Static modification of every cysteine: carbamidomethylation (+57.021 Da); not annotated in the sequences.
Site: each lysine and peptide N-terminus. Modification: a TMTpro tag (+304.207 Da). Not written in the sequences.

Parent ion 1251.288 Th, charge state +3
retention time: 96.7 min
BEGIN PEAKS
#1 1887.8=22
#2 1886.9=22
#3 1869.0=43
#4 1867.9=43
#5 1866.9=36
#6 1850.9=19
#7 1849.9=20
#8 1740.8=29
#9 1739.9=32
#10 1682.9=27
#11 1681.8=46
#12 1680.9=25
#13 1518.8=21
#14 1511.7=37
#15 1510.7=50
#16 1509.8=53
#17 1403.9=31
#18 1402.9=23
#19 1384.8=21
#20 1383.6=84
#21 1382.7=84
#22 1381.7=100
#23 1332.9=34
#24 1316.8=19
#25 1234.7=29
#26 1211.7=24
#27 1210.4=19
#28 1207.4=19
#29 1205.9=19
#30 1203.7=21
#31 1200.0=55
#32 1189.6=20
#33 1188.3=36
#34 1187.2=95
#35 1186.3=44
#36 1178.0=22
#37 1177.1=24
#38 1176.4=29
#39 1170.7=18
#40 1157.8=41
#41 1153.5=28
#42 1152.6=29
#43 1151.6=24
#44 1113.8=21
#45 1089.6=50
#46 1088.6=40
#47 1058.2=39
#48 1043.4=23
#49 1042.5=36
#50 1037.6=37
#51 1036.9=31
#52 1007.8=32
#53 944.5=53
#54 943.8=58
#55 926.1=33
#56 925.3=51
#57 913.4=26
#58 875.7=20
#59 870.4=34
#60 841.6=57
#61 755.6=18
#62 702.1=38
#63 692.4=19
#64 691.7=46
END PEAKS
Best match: LEVEAEIDQADYSVFTQQPLEEEMDSK
Confidence in the match: 0.90
Mods: only the fixed ones
Cleavages seen: 12 of 26
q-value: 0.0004
Protein match: Cholesterol transporter ABCA5 (ABCA5, Q8WWZ7)
Precursor neutral mass: 3750.842 Da
Ion assignments:
1381.7 → y9
1382.7 → y9 13C
943.8 → y13++
1509.8 → y10
925.3 → b14-H2O++
1510.7 → y10 13C
691.7 → y9++
1186.3 → b18++
1867.9 → b14 13C
1088.6 → b7
1058.2 → b16++
1866.9 → b14
1042.5 → y6
1332.9 → y20++
1007.8 → b15++
1036.9 → y15++
1234.7 → b19++
913.4 → y5
1680.9 → b12
1177.1 → b18-H2O++
1043.4 → y6 13C
1402.9 → b10
1203.7 → b8
875.7 → b13-H2O++
755.6 → y10++

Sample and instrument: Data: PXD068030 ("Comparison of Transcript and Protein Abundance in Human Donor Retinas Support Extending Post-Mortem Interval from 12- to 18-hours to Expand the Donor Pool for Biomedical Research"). Species of origin: Homo sapiens. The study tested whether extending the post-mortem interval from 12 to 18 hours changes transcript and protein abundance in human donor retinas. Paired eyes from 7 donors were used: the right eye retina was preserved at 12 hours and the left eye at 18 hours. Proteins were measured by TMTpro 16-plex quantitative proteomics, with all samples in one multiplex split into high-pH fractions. Sample conditions: material: retina (macular punch inferior to fovea); mixed in multiplex: post-mortem interval 12 h and 18 h, 7 donors; fraction: high pH fraction 20% acetonitrile. Proteolytic enzyme: trypsin. Fragmentation by CID; spectra measured on Orbitrap Eclipse. Fragment masses are of low resolution, good to about 0.5 m/z.